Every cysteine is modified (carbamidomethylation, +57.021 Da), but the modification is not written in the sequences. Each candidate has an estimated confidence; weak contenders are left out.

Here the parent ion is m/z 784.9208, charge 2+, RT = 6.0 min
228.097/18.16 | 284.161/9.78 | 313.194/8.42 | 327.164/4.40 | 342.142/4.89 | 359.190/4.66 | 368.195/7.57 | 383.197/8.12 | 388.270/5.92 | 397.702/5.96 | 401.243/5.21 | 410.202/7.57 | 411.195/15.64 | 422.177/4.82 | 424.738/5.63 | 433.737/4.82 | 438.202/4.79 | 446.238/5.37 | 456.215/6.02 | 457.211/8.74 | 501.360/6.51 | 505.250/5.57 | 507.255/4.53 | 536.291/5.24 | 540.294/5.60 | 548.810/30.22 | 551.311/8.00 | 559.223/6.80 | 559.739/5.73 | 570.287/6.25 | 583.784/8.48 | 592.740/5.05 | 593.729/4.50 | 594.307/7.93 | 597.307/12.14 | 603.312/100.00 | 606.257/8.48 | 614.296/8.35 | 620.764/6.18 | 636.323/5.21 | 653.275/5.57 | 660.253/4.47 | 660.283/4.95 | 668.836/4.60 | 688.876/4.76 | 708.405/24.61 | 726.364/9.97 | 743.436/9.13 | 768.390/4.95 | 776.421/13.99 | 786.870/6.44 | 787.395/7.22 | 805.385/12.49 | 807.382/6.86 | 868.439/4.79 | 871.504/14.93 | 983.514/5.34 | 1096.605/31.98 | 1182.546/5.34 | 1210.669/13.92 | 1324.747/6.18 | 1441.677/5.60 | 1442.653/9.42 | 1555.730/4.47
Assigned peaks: y6 at 743.436, y7 +Q at 871.504, y9 +PQ at 1096.605, y9²⁺ at 548.810, y10 +N at 1210.669, b4 at 359.190, b6 +NP at 570.287, y9-NH3²⁺ at 540.294, y10-NH3²⁺ at 597.307, b3-H2O at 228.097, b5-NH3 at 456.215, p-NH3²⁺ at 776.421
Peptide matches:
1) SGTLNPQQNEIIVR (prob. 0.90)
Modified residues: none; Theoretical neutral mass: 1567.8318 Da; Intensity explained: 27%; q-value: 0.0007; Protein match: ABC-type uncharacterized transport system (Cthe_2708, A3DIX8); Residues: 120-133; Protein's organism: Acetivibrio thermocellus; Observed mass: 1567.827 Da

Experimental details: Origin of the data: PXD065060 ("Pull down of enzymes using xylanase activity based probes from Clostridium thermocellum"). The material is from Acetivibrio thermocellus DSM 2360. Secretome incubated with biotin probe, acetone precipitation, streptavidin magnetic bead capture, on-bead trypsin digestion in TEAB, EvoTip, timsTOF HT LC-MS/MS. The proteins were cleaved with trypsin. Instrument = timsTOF HT.